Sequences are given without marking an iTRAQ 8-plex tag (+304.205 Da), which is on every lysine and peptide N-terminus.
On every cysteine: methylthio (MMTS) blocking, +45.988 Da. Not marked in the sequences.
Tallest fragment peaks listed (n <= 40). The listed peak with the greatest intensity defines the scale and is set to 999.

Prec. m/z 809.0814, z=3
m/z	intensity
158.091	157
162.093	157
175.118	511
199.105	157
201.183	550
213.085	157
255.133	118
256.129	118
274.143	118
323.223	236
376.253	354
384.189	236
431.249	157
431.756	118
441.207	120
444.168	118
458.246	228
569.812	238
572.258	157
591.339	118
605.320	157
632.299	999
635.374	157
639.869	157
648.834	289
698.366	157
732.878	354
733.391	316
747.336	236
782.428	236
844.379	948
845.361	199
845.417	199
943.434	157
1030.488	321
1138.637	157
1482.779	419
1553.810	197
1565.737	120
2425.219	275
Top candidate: ALRTDYNASVSVPDSSGPER, very strong, 99%
Matched intensity: 68%
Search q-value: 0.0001
From protein: Heterogeneous nuclear ribonucleoprotein K (HNRNPK, P61978)
Measured neutral mass: 2424.222 Da
Stretches of unproven order: L2-R3, T4-N7, S15-E19
Fragment assignments:
  175.118 y1
  632.299 y6
  747.336 y7
  844.379 y8
  943.434 y9
  1030.488 y10
  376.253 b1
  323.223 b3²⁺
  1138.637 b7
  569.812 b7²⁺
  605.320 b8²⁺
  648.834 b9²⁺
  1482.779 b11
  158.091 y1-NH3
  384.189 y3-NH3
  441.207 y4-NH3
  732.878 b11-H2O²⁺
  733.391 b11-NH3²⁺
  782.428 b12-H2O²⁺
  2425.219 precursor
  213.085 internal PD

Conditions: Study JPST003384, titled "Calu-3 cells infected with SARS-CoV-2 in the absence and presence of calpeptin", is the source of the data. The sample comes from Homo sapiens. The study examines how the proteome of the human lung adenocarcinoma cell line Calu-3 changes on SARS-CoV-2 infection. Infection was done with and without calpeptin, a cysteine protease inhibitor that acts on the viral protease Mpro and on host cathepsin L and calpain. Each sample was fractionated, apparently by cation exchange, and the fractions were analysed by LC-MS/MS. The sample: strain: Calu-3; material: cells. Cleaved with trypsin. The mass spectrometer used for acquisition was TripleTOF 5600.